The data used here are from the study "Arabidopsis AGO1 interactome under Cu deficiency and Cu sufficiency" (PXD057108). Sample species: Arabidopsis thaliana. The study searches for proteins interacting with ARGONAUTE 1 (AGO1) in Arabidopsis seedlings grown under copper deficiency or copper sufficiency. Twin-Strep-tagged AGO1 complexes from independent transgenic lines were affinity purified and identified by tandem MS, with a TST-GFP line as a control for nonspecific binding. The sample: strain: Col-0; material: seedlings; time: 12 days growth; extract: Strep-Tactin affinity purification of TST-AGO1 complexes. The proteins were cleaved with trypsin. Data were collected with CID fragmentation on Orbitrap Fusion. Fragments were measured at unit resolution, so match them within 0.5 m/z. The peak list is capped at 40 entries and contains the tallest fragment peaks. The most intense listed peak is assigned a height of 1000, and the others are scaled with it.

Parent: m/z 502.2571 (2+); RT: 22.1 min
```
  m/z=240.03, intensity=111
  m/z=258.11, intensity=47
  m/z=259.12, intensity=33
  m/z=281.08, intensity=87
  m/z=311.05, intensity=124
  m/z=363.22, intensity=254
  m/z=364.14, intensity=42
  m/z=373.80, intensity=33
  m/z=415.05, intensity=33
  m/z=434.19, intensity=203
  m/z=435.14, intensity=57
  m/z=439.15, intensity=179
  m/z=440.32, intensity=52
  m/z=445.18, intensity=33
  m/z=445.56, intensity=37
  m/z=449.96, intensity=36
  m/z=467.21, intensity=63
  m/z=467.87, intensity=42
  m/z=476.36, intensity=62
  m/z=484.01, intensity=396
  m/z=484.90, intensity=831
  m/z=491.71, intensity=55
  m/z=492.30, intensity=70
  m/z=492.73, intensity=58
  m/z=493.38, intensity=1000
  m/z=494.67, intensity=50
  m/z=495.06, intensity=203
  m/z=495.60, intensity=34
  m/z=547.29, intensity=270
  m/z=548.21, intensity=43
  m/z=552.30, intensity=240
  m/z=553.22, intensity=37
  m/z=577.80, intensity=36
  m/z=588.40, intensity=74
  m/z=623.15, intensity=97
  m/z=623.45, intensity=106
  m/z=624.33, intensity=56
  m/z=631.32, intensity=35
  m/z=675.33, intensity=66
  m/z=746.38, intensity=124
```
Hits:
1. EQAQLASEK (confidence 0.99)
Monoisotopic mass: 1002.4982 Da
Share of listed intensity explained: 52%
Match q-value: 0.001
Neutral mass: 1002.500 Da
Annotation:
* 240.03 = b2-H2O+
* 311.05 = b3-H2O+
* 363.22 = y3+
* 364.14 = y3+ 13C
* 373.80 = y7++
* 434.19 = y4+
* 435.14 = y4+ 13C
* 439.15 = b4-H2O+
* 440.32 = b4-H2O+ 13C
* 493.38 = precursor-H2O++
* 547.29 = y5+
* 548.21 = y5+ 13C
* 552.30 = b5-H2O+
* 675.33 = y6+
* 746.38 = y7+